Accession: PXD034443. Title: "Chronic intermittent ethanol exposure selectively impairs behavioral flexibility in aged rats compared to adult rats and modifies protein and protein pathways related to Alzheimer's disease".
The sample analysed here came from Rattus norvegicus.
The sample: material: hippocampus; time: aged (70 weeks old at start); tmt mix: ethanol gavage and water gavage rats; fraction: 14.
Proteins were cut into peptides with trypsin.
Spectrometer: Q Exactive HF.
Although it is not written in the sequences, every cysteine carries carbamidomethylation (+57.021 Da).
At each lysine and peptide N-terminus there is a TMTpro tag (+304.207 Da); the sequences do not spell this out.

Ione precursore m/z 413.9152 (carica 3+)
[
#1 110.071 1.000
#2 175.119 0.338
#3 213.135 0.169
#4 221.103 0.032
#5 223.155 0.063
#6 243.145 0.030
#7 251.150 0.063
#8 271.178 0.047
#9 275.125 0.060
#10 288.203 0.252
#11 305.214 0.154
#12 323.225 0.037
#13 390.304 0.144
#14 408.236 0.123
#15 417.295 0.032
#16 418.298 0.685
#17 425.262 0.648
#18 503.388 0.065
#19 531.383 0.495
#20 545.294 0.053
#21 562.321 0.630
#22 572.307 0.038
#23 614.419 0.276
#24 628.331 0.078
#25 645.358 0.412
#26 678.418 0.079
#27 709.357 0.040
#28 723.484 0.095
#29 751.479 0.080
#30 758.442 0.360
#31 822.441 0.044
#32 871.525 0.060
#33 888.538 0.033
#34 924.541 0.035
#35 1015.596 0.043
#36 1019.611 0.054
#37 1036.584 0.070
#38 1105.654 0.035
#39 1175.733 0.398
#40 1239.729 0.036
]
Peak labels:
175.119: y1+ +R
288.203: y2+ +I
425.262: y3+ +H
213.135: y3++
562.321: y4+ +H
709.357: y5+ +M(ox)
822.441: y6+ +L
418.298: b1+ +L
531.383: b2+ +L
678.418: b3+ +M(ox)
271.178: y2-NH3+
545.294: y4-NH3+
645.358: y5-CH4SO+
758.442: y6-CH4SO+
614.419: b3-CH4SO+
751.479: b4-CH4SO+
888.538: b5-CH4SO+
390.304: a1+
503.388: a2+
1239.729: parent+
223.155: HI-CO internal
251.150: HI internal
275.125: HH internal
110.071: Imm-H
305.214: whole tag
Assignment: LLM(ox)HHIR (near certain, 99%)
Chemical formula: C49[13C]7H95N15[15N]2O12S
Precursor mass error: -0.4 ppm
Matched intensity: 84%
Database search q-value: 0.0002
Stretches of unproven order: none